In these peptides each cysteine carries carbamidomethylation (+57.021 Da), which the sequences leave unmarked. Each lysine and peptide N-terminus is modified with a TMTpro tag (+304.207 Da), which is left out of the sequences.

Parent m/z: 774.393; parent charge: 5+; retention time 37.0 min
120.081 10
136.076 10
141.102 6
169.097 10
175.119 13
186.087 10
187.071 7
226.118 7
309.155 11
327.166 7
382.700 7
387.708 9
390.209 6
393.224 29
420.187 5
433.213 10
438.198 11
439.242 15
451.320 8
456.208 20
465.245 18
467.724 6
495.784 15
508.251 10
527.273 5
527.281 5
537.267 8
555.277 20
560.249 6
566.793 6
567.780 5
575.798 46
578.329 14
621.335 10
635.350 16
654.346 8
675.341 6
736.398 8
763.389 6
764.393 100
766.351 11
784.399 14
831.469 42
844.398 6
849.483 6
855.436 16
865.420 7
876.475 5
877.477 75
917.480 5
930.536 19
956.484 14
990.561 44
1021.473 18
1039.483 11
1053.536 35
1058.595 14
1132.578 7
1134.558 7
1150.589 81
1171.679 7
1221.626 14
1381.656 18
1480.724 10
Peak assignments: 120.081 [immonium F], 136.076 [immonium Y], 141.102 [internal PA-CO], 169.097 [internal PA], 175.119 [y1+], 186.087 [internal NA], 187.071 [internal GE], 226.118 [internal PAG], 327.166 [internal PAGT], 393.224 [y3+], 456.208 [internal PAGTE], 465.245 [b1+], 508.251 [y4+], 527.273 [y9++], 555.277 [internal PAGTEV], 566.793 [y10-H2O++], 575.798 [y10++], 578.329 [b2+], 621.335 [y5+], 635.350 [b3+], 736.398 [a4+], 764.393 [b4+], 784.399 [y6+], 849.483 [a5+], 855.436 [y7+], 877.477 [b5+], 956.484 [y8+], 990.561 [b6+], 1053.536 [y9+], 1132.578 [b7-H2O+], 1150.589 [b7+], 1221.626 [y11+], 1381.656 [y12+], 1480.724 [y13+]
Shortlist:
* CLGELICTLNAANVPAGTEVVCAPPTAYIDFAR (99%)
PTMs: only the fixed ones
Monoisotopic mass: 3866.9330 Da
Share of listed intensity explained: 71%
Bonds covered: 19 of 32
Protein: Triosephosphate isomerase (Tpi1, P17751)
Position in protein: 21-53
Species: Mus musculus
Stretches of unproven order: T8-V20, F31-A32

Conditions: This sample is of Mus musculus origin. Sample details: strain: C57BL/6J; material: embryonic heart ventricle; time: embryonic day 15.5; multiplexed genotypes: wild type and homozygous Actn2 p.Met228Thr (6 each). The digest was prepared with trypsin. The experiment used Q Exactive HF as its mass spectrometer.